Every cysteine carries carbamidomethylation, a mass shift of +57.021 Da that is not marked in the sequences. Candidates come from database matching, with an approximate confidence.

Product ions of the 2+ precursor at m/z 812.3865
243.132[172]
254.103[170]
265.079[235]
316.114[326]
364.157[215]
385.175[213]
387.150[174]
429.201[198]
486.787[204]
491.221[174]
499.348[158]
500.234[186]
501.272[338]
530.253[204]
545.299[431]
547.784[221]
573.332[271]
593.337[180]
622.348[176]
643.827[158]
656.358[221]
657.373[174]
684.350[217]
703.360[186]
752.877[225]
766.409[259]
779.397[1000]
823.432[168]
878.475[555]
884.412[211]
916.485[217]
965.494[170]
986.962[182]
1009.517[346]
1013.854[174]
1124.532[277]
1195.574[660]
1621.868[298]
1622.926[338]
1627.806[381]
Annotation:
| m/z | ion |
|---|---|
| 316.114 | b3 |
| 429.201 | b4 |
| 500.234 | b5 |
| 545.299 | y5 |
| 779.397 | y7 |
| 878.475 | y8 |
| 1009.517 | y9 |
| 1124.532 | y10 |
| 1195.574 | y11 |
Candidate peptides:
1. GEEIADMVSFLAGER	99%
Elemental formula: C69H110N18O25S
Calculated mass: 1622.7610 Da
Mass error: -1.6 ppm
Cleavages seen: 7 of 14
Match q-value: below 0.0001
Organism: Caulobacter vibrioides
Neutral mass: 1622.758 Da
Order not shown by the fragments: G1-E3, S9-F10, L11-R15

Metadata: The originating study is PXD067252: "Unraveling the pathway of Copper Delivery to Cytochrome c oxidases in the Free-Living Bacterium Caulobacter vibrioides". The specimen is from Caulobacter vibrioides NA1000. Experimental condition: strain: NA1000; material: whole cells. The protein sample was treated with trypsin for digestion. MS instrument: timsTOF Pro.